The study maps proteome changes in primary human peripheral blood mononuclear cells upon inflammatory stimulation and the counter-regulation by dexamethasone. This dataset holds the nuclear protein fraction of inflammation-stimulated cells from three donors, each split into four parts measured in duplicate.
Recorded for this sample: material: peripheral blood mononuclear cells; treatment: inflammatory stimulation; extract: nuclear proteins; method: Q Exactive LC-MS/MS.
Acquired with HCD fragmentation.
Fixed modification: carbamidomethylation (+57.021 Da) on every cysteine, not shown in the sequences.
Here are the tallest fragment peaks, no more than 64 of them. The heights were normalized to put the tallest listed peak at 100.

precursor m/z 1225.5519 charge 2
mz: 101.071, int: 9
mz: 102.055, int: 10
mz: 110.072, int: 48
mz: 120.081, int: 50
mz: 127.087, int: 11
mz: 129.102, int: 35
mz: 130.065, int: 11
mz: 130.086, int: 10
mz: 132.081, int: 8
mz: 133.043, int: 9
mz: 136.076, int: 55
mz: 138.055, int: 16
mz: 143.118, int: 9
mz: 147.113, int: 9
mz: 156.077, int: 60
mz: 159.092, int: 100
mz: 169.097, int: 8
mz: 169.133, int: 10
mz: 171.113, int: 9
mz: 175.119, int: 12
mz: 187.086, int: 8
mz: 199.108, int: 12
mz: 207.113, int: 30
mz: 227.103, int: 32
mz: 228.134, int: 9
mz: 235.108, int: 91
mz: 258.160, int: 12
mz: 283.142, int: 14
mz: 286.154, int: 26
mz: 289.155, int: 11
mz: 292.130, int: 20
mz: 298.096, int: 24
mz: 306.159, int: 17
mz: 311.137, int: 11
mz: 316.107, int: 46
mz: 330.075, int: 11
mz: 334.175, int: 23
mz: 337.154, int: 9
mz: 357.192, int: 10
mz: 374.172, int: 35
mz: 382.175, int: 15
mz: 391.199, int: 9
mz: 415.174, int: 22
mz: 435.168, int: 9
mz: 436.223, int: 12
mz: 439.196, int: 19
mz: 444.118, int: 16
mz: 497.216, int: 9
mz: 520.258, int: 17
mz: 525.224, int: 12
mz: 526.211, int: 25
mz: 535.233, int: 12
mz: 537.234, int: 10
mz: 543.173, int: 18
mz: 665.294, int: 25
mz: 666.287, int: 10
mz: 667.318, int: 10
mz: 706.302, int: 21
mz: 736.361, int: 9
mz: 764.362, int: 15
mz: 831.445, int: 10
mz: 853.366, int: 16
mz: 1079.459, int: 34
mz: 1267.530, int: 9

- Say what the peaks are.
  [(156.077, "y1"), (316.107, "y2"), (415.174, "y3"), (706.302, "y5"), (853.366, "y6"), (1079.459, "y8"), (1267.530, "y10"), (235.108, "b2"), (334.175, "b3"), (520.258, "b4"), (667.318, "b5"), (298.096, "y2-H2O"), (525.224, "y4-H2O"), (526.211, "y4-NH3"), (207.113, "a2"), (143.118, "int(AV-CO)"), (171.113, "int(AV)"), (199.108, "int(TP)"), (227.103, "int(PE)"), (228.134, "int(QV)"), (258.160, "int(VW-CO)"), (283.142, "int(FY-CO)"), (286.154, "int(VW)"), (292.130, "int(YQ)"), (311.137, "int(FY)"), (357.192, "int(AVW)"), (374.172, "int(PEF)"), (391.199, "int(YQV)"), (439.196, "int(FYQ)"), (537.234, "int(PEFY)"), (665.294, "int(PEFYQ)"), (764.362, "int(PEFYQV)"), (101.071, "Imm-Q"), (102.055, "Imm-E"), (110.072, "Imm-H"), (120.081, "Imm-F"), (133.043, "Imm-C(cam)"), (136.076, "Imm-Y"), (159.092, "Imm-W")]

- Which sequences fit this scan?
  YAVWFGGSMLASTPEFYQVCH
Estimated confidence: secure, 99%
Also possible: none

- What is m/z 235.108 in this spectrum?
  Ion b2 is the peak at m/z 235.108: the first 2 residues (YA), charge 1+.

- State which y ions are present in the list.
  y1, y2, y3, y5, y6, y8 and y10.

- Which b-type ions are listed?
  b2, b3, b4 and b5.